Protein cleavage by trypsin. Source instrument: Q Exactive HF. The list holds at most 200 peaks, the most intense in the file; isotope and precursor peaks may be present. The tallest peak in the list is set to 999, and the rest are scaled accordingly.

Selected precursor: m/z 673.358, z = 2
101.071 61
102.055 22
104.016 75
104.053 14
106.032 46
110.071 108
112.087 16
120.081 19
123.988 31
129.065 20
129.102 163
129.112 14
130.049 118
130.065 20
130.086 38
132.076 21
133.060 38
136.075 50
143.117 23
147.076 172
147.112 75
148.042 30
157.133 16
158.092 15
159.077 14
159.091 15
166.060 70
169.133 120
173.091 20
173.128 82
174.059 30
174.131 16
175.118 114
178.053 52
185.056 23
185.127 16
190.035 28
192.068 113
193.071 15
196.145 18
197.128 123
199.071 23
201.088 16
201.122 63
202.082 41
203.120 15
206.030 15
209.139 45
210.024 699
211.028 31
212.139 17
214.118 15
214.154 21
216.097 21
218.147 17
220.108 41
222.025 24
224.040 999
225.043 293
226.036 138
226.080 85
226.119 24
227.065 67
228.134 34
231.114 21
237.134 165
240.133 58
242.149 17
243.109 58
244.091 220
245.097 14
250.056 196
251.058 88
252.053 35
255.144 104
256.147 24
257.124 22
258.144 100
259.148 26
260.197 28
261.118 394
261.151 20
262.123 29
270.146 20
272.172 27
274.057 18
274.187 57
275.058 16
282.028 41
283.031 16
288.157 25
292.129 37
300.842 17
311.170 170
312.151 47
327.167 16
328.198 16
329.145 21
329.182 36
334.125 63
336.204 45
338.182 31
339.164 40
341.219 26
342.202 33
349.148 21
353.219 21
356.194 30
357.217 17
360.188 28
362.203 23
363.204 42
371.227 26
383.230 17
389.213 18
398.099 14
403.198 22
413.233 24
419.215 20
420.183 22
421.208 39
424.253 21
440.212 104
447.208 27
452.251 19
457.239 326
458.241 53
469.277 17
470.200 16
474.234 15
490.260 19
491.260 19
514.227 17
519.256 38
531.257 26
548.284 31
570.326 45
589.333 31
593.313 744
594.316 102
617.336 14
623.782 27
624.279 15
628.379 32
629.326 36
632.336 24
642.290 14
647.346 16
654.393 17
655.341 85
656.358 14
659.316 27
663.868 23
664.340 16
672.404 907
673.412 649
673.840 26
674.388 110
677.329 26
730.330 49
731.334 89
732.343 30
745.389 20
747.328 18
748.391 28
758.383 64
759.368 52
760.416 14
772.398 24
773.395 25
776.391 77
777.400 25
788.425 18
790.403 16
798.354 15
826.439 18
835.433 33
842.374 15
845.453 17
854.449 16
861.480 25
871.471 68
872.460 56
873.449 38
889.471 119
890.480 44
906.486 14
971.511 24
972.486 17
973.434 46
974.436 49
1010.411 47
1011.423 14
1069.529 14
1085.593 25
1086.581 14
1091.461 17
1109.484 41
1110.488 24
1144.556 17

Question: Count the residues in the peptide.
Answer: Residues: 12.

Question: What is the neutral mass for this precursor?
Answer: 1344.701 Da, the result of (m/z minus 1.00728) times 2.

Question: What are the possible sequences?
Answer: {"EKYQGAVIPVNQ": "99%"}

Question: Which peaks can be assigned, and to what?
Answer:
imm. Q 101.071
a1 102.055
y1-H2O 129.065
y1-NH3 130.049
imm. Y 136.075
y1 147.076
internal GAV 228.134
b2-H2O 240.133
y2-H2O 243.109
y2-NH3 244.091
y2-NH3 M+1 245.097
internal QGA 257.124
b2 258.144
b2 M+1 259.148
y2 261.118
y2 M+1 262.123
internal PVN 311.170
b6²⁺ 339.164
internal GAVI 341.219
internal YQG 349.148
internal QGAV 356.194
y3 360.188
b3-H2O 403.198
internal YQGA 420.183
b3 421.208
internal IPVN 424.253
y4-NH3 440.212
y4 457.239
y4 M+1 458.241
b4-H2O 531.257
y5 570.326
b6-H2O 659.316
b6 677.329
a7 748.391
b7-H2O 758.383
b7-NH3 759.368
b7 776.391
b7 M+1 777.400
a8 861.480
b8-H2O 871.471
b8-NH3 872.460
b8 889.471
b8 M+1 890.480
b10 1085.593

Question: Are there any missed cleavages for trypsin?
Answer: The number of missed sites is 1: after K2.

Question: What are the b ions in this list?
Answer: b2, b3, b6, b7, b8 and b10.

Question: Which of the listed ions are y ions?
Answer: y1, y2, y3, y4 and y5.